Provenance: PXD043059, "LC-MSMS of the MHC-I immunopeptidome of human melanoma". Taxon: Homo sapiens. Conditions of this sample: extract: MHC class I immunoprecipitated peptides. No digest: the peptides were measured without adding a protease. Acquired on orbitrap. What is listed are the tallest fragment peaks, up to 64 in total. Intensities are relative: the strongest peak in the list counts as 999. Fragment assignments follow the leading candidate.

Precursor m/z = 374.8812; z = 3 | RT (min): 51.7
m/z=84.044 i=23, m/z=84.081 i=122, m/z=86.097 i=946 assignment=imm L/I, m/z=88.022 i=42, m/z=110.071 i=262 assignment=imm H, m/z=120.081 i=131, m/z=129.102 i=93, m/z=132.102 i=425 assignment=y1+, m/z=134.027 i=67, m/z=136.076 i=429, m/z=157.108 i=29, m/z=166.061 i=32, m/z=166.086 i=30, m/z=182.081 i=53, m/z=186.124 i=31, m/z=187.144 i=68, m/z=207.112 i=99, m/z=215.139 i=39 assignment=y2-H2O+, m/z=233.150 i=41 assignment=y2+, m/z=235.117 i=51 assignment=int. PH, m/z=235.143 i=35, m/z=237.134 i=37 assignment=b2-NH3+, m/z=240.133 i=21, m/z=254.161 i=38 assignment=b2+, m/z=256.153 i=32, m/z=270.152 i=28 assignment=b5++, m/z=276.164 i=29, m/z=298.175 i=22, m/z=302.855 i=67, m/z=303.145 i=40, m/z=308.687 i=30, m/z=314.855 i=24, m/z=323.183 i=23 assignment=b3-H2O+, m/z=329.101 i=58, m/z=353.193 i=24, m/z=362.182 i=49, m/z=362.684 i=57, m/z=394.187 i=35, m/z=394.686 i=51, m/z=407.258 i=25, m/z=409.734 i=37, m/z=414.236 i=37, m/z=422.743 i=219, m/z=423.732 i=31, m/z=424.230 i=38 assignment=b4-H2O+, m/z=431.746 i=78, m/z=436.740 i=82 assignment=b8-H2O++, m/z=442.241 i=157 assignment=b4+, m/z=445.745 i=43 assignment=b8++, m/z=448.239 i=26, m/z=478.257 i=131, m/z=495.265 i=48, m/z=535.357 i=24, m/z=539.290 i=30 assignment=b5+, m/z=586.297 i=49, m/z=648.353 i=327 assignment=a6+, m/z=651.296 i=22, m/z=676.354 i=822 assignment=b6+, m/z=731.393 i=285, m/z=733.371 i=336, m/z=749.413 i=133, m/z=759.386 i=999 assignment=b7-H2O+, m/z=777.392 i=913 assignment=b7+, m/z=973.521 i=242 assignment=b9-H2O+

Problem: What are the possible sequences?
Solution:
1. RPSTPHTITL (0.99)

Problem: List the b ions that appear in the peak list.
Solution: b2, b4, b5, b6, b7 and b8.

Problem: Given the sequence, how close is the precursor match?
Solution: Taking 374.8804 as the calculated m/z, the error equals +2.2 ppm.